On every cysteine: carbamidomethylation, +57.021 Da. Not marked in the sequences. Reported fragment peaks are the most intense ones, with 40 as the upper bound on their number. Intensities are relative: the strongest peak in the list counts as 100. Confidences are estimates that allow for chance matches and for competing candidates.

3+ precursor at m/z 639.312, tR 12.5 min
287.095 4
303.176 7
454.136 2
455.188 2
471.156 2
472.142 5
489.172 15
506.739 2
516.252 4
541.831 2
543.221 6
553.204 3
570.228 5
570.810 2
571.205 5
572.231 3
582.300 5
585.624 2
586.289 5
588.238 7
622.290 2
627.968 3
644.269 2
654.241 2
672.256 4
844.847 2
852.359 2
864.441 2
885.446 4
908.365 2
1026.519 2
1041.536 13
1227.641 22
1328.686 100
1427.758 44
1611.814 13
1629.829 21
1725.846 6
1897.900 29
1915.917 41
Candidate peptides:
1) DGNW(ox)VTSVRPTTPADQR (85%)
2) something unlisted (15%)
Formula: C80H126N26O29
Calculated mass: 1914.9184 Da
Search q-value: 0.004
Assigned peaks:
287.095,b3
303.176,y2
471.156,b4-H2O
472.142,b4-NH3
489.172,b4
516.252,b9(2+)
570.228,b5-H2O
570.810,y10(2+)
571.205,b5-NH3
586.289,y5
588.238,b5
672.256,b6-NH3
885.446,y8
1041.536,y9
1227.641,y11
1328.686,y12
1427.758,y13
1611.814,y14-H2O
1629.829,y14
1725.846,y15-H2O
1915.917,prec

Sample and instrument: The sample comes from Akkermansia muciniphila ATCC BAA-835. The sample: strain: ATCC BAA-835; treatment: monoculture; medium: BHI base medium; material: cell pellet; time: 24 h. The proteins underwent trypsin digestion. The instrument was timsTOF Pro.